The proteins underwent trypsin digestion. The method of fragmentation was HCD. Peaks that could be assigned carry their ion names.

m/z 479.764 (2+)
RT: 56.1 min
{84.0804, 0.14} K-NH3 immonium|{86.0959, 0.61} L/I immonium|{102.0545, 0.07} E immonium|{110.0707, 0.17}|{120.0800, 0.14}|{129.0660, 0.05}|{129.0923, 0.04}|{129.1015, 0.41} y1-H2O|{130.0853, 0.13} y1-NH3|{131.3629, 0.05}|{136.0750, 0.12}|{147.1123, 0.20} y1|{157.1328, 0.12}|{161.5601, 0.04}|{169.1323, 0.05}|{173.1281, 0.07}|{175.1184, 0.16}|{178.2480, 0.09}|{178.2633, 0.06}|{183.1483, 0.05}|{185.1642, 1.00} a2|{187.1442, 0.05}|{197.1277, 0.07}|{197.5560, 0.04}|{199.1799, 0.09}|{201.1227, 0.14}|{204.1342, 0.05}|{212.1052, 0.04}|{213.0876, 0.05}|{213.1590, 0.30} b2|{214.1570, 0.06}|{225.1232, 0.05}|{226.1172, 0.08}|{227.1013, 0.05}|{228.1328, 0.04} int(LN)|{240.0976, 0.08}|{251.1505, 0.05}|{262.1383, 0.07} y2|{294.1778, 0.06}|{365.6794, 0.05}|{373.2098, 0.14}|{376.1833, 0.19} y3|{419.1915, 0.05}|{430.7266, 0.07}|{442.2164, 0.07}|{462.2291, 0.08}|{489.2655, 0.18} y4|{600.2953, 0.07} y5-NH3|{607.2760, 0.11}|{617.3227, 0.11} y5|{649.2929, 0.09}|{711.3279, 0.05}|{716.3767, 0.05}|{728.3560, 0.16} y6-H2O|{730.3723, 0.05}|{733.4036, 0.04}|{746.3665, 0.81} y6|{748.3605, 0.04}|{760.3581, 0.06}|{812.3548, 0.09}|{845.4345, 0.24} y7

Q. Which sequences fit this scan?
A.
1. LVEQLNDK - 99%

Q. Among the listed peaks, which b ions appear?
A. b2.

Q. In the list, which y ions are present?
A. y1, y2, y3, y4, y5, y6 and y7.

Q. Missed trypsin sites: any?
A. There are none.

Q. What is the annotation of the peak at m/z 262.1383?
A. m/z 262.1383 is assigned as y2, that is, the last 2 residues (DK), charge 1+.